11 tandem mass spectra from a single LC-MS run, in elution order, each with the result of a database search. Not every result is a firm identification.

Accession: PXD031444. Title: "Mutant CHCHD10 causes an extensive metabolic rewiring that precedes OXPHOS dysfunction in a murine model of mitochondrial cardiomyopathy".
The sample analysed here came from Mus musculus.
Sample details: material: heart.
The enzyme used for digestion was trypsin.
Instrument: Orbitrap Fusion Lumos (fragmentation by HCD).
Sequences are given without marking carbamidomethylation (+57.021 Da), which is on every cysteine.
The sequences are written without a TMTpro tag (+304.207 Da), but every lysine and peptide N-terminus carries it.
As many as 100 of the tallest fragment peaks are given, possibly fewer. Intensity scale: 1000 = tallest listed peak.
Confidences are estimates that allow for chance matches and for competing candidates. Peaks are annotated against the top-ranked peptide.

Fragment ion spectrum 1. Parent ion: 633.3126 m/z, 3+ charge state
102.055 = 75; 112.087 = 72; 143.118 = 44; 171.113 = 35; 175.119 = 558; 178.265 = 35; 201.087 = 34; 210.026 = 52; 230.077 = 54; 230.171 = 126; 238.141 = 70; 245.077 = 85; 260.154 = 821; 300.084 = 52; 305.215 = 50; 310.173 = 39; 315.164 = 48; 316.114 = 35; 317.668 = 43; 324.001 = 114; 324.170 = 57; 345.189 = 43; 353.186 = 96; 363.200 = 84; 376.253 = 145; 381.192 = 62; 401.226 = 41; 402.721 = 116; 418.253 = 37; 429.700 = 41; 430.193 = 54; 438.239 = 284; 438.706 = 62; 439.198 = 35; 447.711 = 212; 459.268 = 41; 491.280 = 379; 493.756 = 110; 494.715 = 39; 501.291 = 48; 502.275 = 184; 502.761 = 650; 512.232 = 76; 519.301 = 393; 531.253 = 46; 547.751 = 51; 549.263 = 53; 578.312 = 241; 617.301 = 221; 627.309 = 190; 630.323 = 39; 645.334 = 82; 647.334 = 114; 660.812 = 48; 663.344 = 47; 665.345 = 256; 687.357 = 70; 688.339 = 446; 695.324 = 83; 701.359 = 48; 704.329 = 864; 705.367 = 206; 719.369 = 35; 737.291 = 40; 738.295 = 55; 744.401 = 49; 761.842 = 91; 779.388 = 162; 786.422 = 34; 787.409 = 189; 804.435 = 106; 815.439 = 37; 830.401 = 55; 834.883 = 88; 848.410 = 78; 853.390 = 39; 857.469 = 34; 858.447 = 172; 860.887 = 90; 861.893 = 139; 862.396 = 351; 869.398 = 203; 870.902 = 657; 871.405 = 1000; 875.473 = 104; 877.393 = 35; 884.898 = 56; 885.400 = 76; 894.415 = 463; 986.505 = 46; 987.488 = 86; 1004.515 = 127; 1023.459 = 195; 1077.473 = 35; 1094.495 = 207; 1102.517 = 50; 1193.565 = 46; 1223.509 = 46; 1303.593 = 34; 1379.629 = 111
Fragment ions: 102.055 [imm(E)] | 112.087 [imm(R-NH3)] | 143.118 [internal AV-CO] | 171.113 [internal AV] | 175.119 [y1] | 201.087 [internal EA] | 230.077 [internal ND] | 245.077 [internal DE] | 260.154 [y4 2+] | 305.215 [whole tag] | 316.114 [internal DEA] | 317.668 [y5 2+] | 345.189 [internal TSR] | 353.186 [y6 2+] | 376.253 [b1] | 401.226 [y3-NH3] | 402.721 [y7 2+] | 418.253 [y3] | 438.239 [y8 2+] | 491.280 [b2] | 493.756 [y9-H2O 2+] | 501.291 [y4-H2O] | 502.275 [y4-NH3] | 502.761 [y9 2+] | 519.301 [y4] | 578.312 [b3] | 617.301 [y11 2+] | 627.309 [precursor-H2O 3+] | 647.334 [b4-H2O] | 660.812 [y12 2+] | 665.345 [b4] | 687.357 [y6-H2O] | 688.339 [y6-NH3] | 695.324 [y13-H2O 2+] | 704.329 [y13 2+] | 705.367 [y6] | 761.842 [y14 2+] | 779.388 [b5] | 786.422 [y7-H2O] | 787.409 [y7-NH3] | 804.435 [y7] | 857.469 [y8-H2O] | 858.447 [y8-NH3] | 875.473 [y8] | 877.393 [b6-NH3] | 894.415 [b6] | 986.505 [y9-H2O] | 987.488 [y9-NH3] | 1004.515 [y9] | 1023.459 [b7] | 1077.473 [b8-NH3] | 1094.495 [b8] | 1102.517 [y10-NH3] | 1193.565 [b9] | 1303.593 [y12-NH3] | 1379.629 [b11]
Shortlist:
1) ADSSNDEAVADTSRR (prob. 99%)

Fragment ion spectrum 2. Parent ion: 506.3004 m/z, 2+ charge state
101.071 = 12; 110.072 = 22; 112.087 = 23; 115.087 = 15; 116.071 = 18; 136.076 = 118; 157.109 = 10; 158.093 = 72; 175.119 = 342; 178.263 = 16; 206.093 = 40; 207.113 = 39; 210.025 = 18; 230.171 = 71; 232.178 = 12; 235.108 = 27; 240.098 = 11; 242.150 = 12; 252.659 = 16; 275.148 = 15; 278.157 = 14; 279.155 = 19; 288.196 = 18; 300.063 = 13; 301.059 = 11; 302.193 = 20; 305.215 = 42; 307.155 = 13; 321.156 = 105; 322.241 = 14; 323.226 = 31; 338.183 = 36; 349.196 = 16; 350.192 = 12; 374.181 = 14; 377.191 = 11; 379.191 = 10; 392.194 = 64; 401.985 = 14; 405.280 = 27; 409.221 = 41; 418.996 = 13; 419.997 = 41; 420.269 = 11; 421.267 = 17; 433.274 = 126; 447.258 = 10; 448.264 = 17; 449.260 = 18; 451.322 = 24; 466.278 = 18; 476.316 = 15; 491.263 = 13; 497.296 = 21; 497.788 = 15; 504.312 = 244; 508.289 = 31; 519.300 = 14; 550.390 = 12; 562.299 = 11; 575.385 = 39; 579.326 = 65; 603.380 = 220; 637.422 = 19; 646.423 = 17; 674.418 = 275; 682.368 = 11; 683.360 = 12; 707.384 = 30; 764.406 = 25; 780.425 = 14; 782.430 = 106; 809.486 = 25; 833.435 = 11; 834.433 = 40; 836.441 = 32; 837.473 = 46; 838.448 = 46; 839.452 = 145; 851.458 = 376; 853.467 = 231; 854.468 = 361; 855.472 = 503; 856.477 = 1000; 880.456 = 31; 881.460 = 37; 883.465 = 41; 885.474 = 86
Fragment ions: 112.087 [imm(R-NH3)] | 136.076 [imm(Y)] | 157.109 [y1-H2O] | 158.093 [y1-NH3] | 175.119 [y1] | 242.150 [internal GLA] | 305.215 [whole tag] | 321.156 [y2-NH3] | 338.183 [y2] | 392.194 [y3-NH3] | 409.221 [y3] | 497.296 [precursor-H2O 2+] | 497.788 [precursor-NH3 2+] | 575.385 [a4] | 603.380 [b4] | 646.423 [a5] | 674.418 [b5]
Shortlist:
1) GGLAAYR (prob. 65%)
2) something unlisted (prob. 35%)

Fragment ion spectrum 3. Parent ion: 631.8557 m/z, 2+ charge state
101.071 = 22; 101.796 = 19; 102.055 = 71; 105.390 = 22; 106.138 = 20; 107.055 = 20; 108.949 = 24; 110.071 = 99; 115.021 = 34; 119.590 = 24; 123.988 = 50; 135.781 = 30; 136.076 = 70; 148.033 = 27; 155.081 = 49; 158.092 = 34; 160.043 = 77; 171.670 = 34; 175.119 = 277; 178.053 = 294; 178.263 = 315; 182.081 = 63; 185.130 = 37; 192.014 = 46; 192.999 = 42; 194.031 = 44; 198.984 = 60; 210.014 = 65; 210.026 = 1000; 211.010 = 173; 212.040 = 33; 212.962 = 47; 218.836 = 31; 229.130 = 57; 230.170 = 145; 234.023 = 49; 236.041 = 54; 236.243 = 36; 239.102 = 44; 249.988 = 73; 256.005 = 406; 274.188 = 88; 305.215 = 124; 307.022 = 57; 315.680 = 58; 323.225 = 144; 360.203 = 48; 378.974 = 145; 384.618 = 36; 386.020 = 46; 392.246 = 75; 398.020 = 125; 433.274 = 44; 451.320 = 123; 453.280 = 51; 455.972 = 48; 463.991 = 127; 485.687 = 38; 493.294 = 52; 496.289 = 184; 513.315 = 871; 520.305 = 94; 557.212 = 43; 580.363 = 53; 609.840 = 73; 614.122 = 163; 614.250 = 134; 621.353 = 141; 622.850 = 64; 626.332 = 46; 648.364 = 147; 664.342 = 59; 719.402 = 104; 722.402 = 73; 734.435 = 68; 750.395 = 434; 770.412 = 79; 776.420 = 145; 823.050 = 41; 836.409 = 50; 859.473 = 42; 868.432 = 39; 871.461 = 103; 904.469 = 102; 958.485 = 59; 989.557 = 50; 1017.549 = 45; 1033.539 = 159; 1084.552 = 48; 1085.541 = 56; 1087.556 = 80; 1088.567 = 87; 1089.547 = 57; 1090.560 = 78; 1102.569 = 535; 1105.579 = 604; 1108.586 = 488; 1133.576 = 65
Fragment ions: 102.055 [imm(E)] | 158.092 [y1-NH3] | 175.119 [y1] | 229.130 [y2-NH3] | 305.215 [whole tag] | 392.246 [b1] | 493.294 [b2] | 496.289 [y5-NH3] | 513.315 [y5] | 621.353 [b4] | 622.850 [precursor-H2O 2+] | 722.402 [a5] | 750.395 [b5] | 770.412 [y8] | 871.461 [y9] | 904.469 [b7] | 989.557 [a8] | 1017.549 [b8]
Shortlist:
1) STGAEPGLAR (prob. 99%)

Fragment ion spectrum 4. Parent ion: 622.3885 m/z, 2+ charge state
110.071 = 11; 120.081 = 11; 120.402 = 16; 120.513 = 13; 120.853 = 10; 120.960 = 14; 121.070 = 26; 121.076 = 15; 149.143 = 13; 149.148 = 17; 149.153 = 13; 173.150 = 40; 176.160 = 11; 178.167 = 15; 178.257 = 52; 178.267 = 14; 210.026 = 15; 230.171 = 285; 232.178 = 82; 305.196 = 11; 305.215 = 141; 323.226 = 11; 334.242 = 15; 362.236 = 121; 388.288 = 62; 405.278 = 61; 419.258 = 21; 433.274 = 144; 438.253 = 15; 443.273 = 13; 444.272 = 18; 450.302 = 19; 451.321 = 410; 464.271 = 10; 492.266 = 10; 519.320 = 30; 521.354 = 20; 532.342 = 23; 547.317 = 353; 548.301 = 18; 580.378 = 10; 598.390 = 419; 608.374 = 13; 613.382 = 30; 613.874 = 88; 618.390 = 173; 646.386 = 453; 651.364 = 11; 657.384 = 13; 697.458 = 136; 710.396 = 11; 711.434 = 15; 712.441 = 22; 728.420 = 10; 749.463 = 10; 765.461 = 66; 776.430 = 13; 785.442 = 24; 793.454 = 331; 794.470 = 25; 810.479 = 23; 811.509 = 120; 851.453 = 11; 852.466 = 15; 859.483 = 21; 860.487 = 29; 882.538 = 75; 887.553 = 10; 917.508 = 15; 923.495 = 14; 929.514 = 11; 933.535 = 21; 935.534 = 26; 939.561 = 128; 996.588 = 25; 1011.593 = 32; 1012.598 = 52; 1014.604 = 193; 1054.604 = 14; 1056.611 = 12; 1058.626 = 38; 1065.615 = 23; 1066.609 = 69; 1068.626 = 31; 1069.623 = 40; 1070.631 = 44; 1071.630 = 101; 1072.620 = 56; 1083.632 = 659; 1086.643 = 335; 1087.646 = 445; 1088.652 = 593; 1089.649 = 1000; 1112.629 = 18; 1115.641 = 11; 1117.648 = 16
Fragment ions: 120.081 [imm(F)] | 305.215 [whole tag] | 334.242 [a1] | 362.236 [b1] | 451.321 [y1] | 532.342 [b3] | 580.378 [y2-H2O] | 598.390 [y2] | 613.382 [precursor-H2O 2+] | 613.874 [precursor-NH3 2+] | 618.390 [a5] | 646.386 [b5] | 765.461 [a6] | 793.454 [b6] | 882.538 [y6]
Shortlist:
1) GLGGGFK (prob. 35%)
2) LGGGGFK (prob. 30%)
3) something unlisted (prob. 35%)
The peaks leave doubt about the order of one residue pair.

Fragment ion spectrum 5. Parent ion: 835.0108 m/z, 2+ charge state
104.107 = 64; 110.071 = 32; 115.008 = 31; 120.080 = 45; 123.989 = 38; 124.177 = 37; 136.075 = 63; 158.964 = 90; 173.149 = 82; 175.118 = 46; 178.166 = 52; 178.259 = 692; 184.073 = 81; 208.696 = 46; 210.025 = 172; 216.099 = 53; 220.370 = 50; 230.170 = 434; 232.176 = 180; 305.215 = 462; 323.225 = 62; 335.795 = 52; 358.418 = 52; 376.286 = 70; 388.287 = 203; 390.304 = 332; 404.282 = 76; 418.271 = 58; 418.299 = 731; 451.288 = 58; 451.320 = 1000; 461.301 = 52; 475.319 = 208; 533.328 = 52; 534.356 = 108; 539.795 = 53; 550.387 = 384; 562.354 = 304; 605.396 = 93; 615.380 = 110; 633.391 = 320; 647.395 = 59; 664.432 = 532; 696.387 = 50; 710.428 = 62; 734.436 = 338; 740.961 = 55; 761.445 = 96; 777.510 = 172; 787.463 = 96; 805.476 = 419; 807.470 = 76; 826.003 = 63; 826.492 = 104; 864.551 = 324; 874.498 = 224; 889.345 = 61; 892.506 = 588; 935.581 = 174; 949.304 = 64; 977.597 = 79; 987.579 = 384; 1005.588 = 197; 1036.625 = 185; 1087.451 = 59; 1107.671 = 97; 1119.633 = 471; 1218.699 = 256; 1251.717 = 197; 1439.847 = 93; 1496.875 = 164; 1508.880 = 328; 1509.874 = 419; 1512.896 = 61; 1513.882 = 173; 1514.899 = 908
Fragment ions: 216.099 [internal GSA] | 305.215 [whole tag] | 390.304 [a1] | 418.299 [b1] | 451.320 [y1] | 475.319 [b2] | 534.356 [a3] | 550.387 [y2] | 562.354 [b3] | 605.396 [a4] | 615.380 [b4-H2O] | 633.391 [b4] | 647.395 [y3-NH3] | 664.432 [y3] | 734.436 [b5] | 777.510 [y4] | 787.463 [b6-H2O] | 805.476 [b6] | 826.003 [precursor-H2O 2+] | 826.492 [precursor-NH3 2+] | 864.551 [y5] | 874.498 [b7-H2O] | 892.506 [b7] | 935.581 [y6] | 977.597 [a8] | 987.579 [b8-H2O] | 1005.588 [b8] | 1036.625 [y7] | 1107.671 [y8] | 1119.633 [b9] | 1218.699 [b10] | 1251.717 [y10]
Shortlist:
1) LGSATASINVK (prob. 99%)

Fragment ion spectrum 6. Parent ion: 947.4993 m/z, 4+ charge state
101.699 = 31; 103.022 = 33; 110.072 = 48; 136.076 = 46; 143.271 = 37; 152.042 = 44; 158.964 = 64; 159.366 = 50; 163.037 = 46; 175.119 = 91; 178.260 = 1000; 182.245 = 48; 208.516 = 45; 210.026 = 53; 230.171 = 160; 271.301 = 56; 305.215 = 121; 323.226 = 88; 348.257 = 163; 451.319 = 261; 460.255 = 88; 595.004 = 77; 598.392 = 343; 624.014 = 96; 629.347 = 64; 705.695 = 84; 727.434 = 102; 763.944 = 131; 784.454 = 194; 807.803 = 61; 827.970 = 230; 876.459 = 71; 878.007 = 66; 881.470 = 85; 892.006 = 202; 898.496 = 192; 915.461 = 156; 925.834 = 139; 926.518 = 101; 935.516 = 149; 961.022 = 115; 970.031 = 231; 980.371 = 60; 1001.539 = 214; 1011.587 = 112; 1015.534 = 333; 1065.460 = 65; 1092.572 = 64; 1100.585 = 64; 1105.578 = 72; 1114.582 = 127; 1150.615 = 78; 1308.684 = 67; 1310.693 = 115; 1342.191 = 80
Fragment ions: 110.072 [imm(H)] | 305.215 [whole tag] | 451.319 [y1] | 595.004 [b13 3+] | 598.392 [y2] | 624.014 [b14 3+] | 727.434 [y3] | 763.944 [b11 2+] | 784.454 [y4] | 827.970 [b12 2+] | 881.470 [y5-NH3] | 892.006 [b13 2+] | 898.496 [y5] | 926.518 [b14-H2O 2+] | 935.516 [b14 2+] | 1011.587 [y6] | 1015.534 [b15 2+] | 1105.578 [b17-H2O 2+] | 1114.582 [b17 2+]
Shortlist:
1) GHVLFRPTVSQQQSCPTCSTSLLNGEFK (prob. 90%)

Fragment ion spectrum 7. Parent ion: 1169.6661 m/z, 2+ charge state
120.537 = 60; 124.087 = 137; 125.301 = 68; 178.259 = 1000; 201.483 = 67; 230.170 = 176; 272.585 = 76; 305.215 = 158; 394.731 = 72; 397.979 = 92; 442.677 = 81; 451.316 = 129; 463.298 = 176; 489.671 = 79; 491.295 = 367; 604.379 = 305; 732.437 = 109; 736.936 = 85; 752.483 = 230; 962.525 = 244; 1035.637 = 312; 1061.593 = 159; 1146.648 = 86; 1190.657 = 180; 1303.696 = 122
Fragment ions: 305.215 [whole tag] | 463.298 [a1] | 491.295 [b1] | 604.379 [b2] | 732.437 [b3] | 752.483 [y4] | 962.525 [b5] | 1035.637 [y7] | 1061.593 [b6] | 1303.696 [b8]
Shortlist:
1) WLQTEVQNPSVTSKI (prob. 99%)

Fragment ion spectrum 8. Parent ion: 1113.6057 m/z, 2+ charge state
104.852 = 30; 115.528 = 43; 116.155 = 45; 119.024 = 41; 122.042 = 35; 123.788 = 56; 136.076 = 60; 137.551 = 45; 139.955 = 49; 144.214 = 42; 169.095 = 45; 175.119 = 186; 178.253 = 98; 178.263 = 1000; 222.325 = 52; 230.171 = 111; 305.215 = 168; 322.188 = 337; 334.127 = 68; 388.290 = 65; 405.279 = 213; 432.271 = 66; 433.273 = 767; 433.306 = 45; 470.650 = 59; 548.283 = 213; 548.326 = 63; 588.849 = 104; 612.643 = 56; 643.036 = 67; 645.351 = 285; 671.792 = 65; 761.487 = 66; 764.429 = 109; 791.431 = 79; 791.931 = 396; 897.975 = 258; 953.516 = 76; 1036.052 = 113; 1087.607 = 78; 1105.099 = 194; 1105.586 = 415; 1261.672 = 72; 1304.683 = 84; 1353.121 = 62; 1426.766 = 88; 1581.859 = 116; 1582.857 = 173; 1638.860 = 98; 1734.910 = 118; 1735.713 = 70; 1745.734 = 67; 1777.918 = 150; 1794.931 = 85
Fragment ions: 175.119 [y1] | 305.215 [whole tag] | 322.188 [y2] | 405.279 [a1] | 433.273 [b1] | 548.283 [y4] | 645.351 [b3] | 791.431 [y14 2+] | 1087.607 [y10] | 1105.099 [precursor-NH3 2+] | 1304.683 [y12-NH3] | 1581.859 [y14] | 1582.857 [y14 iso1]
Shortlist:
1) QPDFISFGLVGGRPEFR (prob. 90%)

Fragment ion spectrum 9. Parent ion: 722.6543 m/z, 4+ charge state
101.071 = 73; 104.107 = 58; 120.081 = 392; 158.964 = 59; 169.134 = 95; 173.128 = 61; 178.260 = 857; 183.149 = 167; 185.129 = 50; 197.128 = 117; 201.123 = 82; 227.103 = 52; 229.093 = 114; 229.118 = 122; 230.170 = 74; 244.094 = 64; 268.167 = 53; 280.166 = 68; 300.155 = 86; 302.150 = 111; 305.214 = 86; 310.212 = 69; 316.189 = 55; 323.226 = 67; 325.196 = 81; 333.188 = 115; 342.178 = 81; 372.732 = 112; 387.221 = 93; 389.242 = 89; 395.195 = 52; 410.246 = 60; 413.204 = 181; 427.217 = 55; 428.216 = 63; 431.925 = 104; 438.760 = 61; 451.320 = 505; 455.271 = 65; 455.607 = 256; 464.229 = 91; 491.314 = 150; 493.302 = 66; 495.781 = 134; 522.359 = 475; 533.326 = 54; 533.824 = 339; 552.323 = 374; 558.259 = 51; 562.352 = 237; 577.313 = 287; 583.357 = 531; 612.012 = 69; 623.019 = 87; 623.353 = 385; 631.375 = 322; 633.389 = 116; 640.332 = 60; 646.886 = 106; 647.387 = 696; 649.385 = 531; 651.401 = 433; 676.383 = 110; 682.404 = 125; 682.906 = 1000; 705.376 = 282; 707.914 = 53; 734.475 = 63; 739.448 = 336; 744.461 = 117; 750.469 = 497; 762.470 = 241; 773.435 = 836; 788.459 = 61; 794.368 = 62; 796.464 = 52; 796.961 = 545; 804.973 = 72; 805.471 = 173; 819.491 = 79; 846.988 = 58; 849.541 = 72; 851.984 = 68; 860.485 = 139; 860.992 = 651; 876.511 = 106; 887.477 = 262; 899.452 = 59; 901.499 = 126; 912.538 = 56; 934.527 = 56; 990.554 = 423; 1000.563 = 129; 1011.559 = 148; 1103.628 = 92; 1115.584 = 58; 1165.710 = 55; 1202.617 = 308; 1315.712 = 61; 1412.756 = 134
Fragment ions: 229.093 [internal GGN] | 305.214 [whole tag] | 310.212 [internal PVL] | 333.188 [y3] | 342.178 [internal IGGN] | 387.221 [y7 2+] | 413.204 [internal PISD] | 464.229 [y4] | 491.314 [b2] | 562.352 [b3] | 577.313 [y5] | 631.375 [b4-H2O] | 640.332 [internal PISDLN] | 649.385 [b4] | 676.383 [y6] | 734.475 [a5] | 744.461 [b5-H2O] | 762.470 [b5] | 773.435 [y7] | 819.491 [b6] | 876.511 [b7] | 887.477 [y8] | 990.554 [b8] | 1000.563 [y9] | 1115.584 [y10] | 1202.617 [y11] | 1315.712 [y12] | 1412.756 [y13]
Shortlist:
1) SVASIGGNIITASPISDLNPVLMASR (prob. 99%)

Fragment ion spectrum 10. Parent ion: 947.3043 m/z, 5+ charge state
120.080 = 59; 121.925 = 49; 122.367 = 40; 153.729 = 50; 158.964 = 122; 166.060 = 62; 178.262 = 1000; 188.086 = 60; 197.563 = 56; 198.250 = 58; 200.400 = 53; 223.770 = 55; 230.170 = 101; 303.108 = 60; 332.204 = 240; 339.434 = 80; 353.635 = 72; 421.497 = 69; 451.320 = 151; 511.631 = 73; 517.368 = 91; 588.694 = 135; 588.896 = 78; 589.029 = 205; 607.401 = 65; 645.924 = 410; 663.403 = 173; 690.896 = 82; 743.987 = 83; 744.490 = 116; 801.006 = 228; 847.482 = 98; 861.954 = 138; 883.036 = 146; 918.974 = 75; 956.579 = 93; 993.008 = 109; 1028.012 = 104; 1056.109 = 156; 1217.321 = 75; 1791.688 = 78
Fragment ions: 120.080 [imm(F)] | 332.204 [y3 2+] | 451.320 [y1] | 517.368 [b2] | 588.896 [b5 2+] | 645.924 [b6 2+] | 663.403 [y3] | 743.987 [b8 2+] | 744.490 [b4] | 801.006 [b9 2+] | 847.482 [y5] | 1056.109 [b13 2+]
Shortlist:
1) LVLNKNPVNYFAEVEQM[Oxidation]AFDPSNM[Oxidation]PPGIEPSPDK (prob. 90%)

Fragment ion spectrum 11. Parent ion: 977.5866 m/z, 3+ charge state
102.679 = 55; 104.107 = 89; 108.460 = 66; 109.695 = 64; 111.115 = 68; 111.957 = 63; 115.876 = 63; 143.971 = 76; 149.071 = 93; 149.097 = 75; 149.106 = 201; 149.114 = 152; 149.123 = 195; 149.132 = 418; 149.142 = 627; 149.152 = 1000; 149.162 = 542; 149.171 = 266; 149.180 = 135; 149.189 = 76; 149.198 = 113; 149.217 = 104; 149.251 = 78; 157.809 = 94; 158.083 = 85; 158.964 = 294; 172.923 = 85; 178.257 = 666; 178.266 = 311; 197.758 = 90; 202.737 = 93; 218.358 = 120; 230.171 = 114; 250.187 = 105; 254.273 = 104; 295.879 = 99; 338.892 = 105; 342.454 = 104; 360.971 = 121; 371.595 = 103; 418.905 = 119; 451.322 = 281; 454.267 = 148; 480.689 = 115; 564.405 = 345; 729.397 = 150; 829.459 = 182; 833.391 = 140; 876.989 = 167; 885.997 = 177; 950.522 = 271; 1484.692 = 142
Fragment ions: 451.322 [y1] | 564.405 [y2] | 729.397 [b8 2+] | 829.459 [b10 2+] | 876.989 [b11-H2O 2+] | 885.997 [b11 2+] | 950.522 [b12 2+]
Shortlist:
1) ANKEFGDSLSLEILQIIK (prob. 90%)